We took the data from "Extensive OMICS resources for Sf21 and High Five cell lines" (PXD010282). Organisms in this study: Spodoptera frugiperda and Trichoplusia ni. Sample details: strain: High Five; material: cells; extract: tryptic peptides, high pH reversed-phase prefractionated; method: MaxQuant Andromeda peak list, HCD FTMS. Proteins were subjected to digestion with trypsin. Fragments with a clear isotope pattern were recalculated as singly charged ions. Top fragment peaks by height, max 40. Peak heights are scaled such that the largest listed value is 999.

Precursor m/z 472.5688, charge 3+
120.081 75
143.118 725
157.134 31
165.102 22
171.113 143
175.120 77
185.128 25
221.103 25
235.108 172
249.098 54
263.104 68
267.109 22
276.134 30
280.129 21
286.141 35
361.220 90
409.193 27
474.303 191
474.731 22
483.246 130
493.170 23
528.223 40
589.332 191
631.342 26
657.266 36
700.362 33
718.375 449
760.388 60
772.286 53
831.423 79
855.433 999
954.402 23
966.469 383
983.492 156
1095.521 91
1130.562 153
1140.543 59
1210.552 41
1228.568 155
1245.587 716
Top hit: GLDFQHEDLSVR - 0.99
Chemical formula: C61H94N18O21; Calculated monoisotopic mass: 1414.6841 Da; Precursor mass error: +0.3 ppm; Source protein: Glycosyltransferase family 92 protein (LOC113495548, A0A7E5VP94); Position in protein: 269-280; Protein's organism: Trichoplusia ni; Observed mass: 1414.685 Da; Residues the ladder does not order: G1-L2, S10-V11
Peak labels:
120.081 75 F immonium
143.118 725 a2
157.134 31 n/a
165.102 22 n/a
171.113 143 b2
175.120 77 y1
185.128 25 n/a
221.103 25 n/a
235.108 172 internal DF-CO
249.098 54 internal HE-H2O
263.104 68 internal DF
267.109 22 internal HE
276.134 30 internal FQ
280.129 21 n/a
286.141 35 b3
361.220 90 y3
409.193 27 n/a
474.303 191 y4
474.731 22 n/a
483.246 130 y8-H2O++
493.170 23 n/a
528.223 40 internal DFQH
589.332 191 y5
631.342 26 n/a
657.266 36 n/a
700.362 33 y6-H2O
718.375 449 y6
760.388 60 n/a
772.286 53 n/a
831.423 79 n/a
855.433 999 y7
954.402 23 n/a
966.469 383 y8-NH3
983.492 156 y8
1095.521 91 n/a
1130.562 153 y9
1140.543 59 n/a
1210.552 41 n/a
1228.568 155 y10-NH3
1245.587 716 y10